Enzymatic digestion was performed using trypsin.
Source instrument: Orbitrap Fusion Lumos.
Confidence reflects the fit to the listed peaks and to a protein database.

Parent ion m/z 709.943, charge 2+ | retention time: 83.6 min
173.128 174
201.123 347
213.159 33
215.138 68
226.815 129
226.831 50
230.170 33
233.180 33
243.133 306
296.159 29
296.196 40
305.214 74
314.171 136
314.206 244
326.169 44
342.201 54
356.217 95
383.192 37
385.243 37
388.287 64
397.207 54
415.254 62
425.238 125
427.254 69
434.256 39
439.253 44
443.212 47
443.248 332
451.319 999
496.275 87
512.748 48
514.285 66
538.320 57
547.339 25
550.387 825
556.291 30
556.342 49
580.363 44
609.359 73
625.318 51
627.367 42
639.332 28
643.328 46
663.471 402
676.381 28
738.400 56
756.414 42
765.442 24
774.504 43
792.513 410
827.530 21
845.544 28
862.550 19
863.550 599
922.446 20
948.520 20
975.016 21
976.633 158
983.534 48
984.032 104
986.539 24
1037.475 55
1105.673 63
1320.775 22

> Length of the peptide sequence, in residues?
Residues: 10.

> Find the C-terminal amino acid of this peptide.
Lysine, K.

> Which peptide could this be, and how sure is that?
{"TVLEIAELVK(+304.21)": "high"}

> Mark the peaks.
173.128 a2, 201.123 b2, 213.159 int VL, 215.138 int LE-CO, 243.133 int LE, 296.159 int EIA-H2O, 296.196 b3-H2O, 305.214 tag ion, 314.171 int EIA, 314.206 b3, 342.201 int VLE, 356.217 int LEI, 415.254 a4, 425.238 b4-H2O, 427.254 int LEIA, 443.212 int EIAE, 443.248 b4, 451.319 y1, 538.320 b5-H2O, 550.387 y2, 609.359 b6-H2O, 627.367 b6, 663.471 y3, 738.400 b7-H2O, 756.414 b7, 774.504 y4-H2O, 792.513 y4, 845.544 y5-H2O, 863.550 y5, 976.633 y6, 1105.673 y7

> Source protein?
Large ribosomal subunit protein bL12 (rplL, Q6MJ06), residues 16 to 25.

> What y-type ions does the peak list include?
y1, y2, y3, y4, y5, y6 and y7.

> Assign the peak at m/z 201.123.
The ion at m/z 201.123 is b2, corresponding to the first 2 residues (TV), charge 1+.